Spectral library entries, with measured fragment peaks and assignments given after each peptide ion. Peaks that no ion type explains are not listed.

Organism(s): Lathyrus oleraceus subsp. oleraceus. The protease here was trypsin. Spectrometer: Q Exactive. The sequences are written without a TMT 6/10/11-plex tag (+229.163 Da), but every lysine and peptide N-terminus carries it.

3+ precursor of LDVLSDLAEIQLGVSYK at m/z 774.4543
BEGIN PEAKS
(136.076 42) [Y immonium]
(157.097 15) [internal GV]
(173.092 12) [internal AE-CO]
(185.128 12) [internal LA]
(201.087 44) [internal AE]
(201.123 17) [internal LS]
(203.066 18) [internal SD]
(214.155 24) [internal IQ-CO]
(215.139 30) [internal EI-CO]
(225.123 38) [internal EI-H2O]
(230.170 206) [cleaved tag]
(242.150 66) [internal IQ]
(243.134 20) [internal EI]
(299.171 25) [internal QLG]
(315.259 23) [a(1)+]
(316.150 20) [internal LSD]
(343.254 41) [b(1)+]
(376.275 236) [y(1)+]
(458.281 184) [b(2)+]
(529.355 26) [a(3)+]
(539.339 201) [y(2)+]
(557.350 281) [b(3)+]
(626.371 296) [y(3)+]
(670.434 307) [b(4)+]
(725.438 76) [y(4)+]
(739.454 30) [b(5)-H2O+]
(757.467 53) [b(5)+]
(782.461 336) [y(5)+]
(854.484 140) [b(6)-H2O+]
(872.493 1000) [b(6)+]
(895.544 75) [y(6)+]
(985.580 186) [b(7)+]
(1056.617 176) [b(8)+]
(1157.663 37) [a(9)+]
(1185.657 304) [b(9)+]
END PEAKS
ID confidence: 99%

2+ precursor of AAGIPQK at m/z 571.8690
BEGIN PEAKS
(230.170 663) [cleaved tag]
(273.212 157) [a(1)+]
(301.207 232) [b(1)+]
(344.249 66) [a(2)+]
(372.244 203) [b(2)+]
(376.275 323) [y(1)+]
(401.271 39) [a(3)+]
(429.266 851) [b(3)+]
(487.308 31) [y(2)-NH3+]
(504.335 89) [y(2)+]
(514.355 404) [a(4)+]
(542.350 413) [b(4)+]
(601.387 1000) [y(3)+]
(714.472 36) [y(4)+]
(767.460 26) [b(6)+]
(771.493 47) [y(5)+]
(842.530 81) [y(6)+]
(1142.729 477) [prec+]
END PEAKS
ID confidence: 99%

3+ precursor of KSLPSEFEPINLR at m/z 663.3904
BEGIN PEAKS
(120.081 143) [F immonium]
(158.092 49) [y(1)-NH3+]
(175.119 265) [y(1)+]
(183.149 122) [internal LP-CO]
(185.092 46) [internal PS]
(200.139 68) [internal IN-CO]
(211.144 68) [internal LP]
(228.134 55) [internal IN]
(230.170 350) [cleaved tag]
(277.118 44) [internal EF]
(288.203 46) [y(2)+]
(296.124 49) [internal PSE-H2O]
(314.134 52) [internal PSE]
(325.187 179) [internal PIN]
(385.219 84) [y(3)-NH3+]
(402.246 47) [y(3)+]
(438.270 64) [internal PINL]
(461.203 44) [internal PSEF]
(559.433 189) [a(1)+]
(587.427 188) [b(1)+]
(595.356 85) [y(5)-NH3+]
(612.382 604) [y(5)+]
(646.464 633) [a(2)+]
(656.451 41) [b(2)-H2O+]
(674.459 663) [b(2)+]
(737.423 39) [b(9)++]
(741.425 58) [y(6)+]
(759.549 1000) [a(3)+]
(787.544 375) [b(3)+]
(884.596 42) [b(4)+]
(888.494 150) [y(7)+]
(943.635 78) [a(5)+]
(971.627 166) [b(5)+]
(1017.536 82) [y(8)+]
(1072.678 287) [a(6)+]
(1082.661 56) [b(6)-H2O+]
(1100.670 652) [b(6)+]
(1104.569 125) [y(9)+]
(1201.621 420) [y(10)+]
(1219.744 173) [a(7)+]
(1247.740 222) [b(7)+]
(1348.786 97) [a(8)+]
(1376.782 428) [b(8)+]
(1401.740 94) [y(12)+]
(1988.168 148) [prec+]
END PEAKS
ID confidence: 99%

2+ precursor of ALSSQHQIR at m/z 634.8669
BEGIN PEAKS
(110.072 594) [H immonium]
(158.093 107) [y(1)-NH3+]
(175.119 367) [y(1)+]
(230.170 509) [cleaved tag]
(271.176 90) [y(2)-NH3+]
(273.212 224) [a(1)+]
(301.207 528) [b(1)+]
(414.291 170) [b(2)+]
(491.269 240) [b(7)++]
(501.324 162) [b(3)+]
(588.356 174) [b(4)+]
(688.421 186) [a(5)+]
(716.414 701) [b(5)+]
(853.474 200) [b(6)+]
(1268.727 1000) [prec+]
END PEAKS
ID confidence: 99%